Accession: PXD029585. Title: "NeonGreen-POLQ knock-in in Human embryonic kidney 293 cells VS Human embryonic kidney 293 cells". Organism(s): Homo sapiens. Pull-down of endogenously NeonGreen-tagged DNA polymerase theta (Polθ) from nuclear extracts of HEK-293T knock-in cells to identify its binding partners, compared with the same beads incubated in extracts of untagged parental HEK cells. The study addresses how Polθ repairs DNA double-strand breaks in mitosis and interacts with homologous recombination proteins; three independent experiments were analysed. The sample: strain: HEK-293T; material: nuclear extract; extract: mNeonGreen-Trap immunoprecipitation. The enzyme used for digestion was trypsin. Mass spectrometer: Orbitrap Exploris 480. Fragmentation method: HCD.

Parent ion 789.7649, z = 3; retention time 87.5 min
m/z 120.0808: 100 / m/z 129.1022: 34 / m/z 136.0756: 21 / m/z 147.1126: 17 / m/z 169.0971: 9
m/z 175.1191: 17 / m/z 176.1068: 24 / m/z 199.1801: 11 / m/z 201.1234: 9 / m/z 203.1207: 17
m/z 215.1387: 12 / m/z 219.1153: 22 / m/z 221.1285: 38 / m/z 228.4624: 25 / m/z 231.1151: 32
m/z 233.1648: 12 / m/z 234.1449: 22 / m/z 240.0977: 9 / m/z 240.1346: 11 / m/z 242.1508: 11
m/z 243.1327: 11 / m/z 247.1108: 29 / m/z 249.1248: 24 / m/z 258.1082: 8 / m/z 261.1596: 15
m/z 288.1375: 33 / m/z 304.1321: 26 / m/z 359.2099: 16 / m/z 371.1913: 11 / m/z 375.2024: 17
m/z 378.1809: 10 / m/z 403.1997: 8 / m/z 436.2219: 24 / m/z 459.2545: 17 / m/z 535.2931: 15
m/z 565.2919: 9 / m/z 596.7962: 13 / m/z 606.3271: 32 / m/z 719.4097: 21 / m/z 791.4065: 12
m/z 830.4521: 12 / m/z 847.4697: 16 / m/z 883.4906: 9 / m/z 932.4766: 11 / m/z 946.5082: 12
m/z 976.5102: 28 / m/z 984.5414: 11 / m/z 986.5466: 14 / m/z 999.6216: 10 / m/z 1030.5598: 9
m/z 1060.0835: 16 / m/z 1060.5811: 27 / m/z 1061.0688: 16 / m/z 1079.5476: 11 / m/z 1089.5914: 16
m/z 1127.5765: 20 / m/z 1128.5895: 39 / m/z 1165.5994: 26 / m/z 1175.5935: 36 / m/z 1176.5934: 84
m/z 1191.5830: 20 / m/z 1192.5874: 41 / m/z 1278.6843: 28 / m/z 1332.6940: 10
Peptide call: FTFAATRPSSVLIEQLAVCVSK, confident, 99%
Modifications: none | Elemental formula: C107H175N27O31S | Calculated monoisotopic mass: 2366.2668 Da | Error: +2.6 ppm | Share of listed intensity explained: 41% | Taxon: Homo sapiens | Observed mass: 2366.273 Da | Order not fixed by the main ion series: F1-T2, A4-V11, C19-V20
Assigned peaks:
147.1126 → y1
234.1449 → y2
436.2219 → y4
535.2931 → y5
606.3271 → y6
719.4097 → y7
847.4697 → y8
976.5102 → y9
1089.5914 → y10
986.5466 → y19^2
1060.0835 → y20^2
249.1248 → b2
1165.5994 → b11
1278.6843 → b12
129.1022 → y1-18
231.1151 → b2-18
378.1809 → b3-18
221.1285 → a2
371.1913 → int. IEQ
120.0808 → immonium F
1060.5811 → y20^2 iso1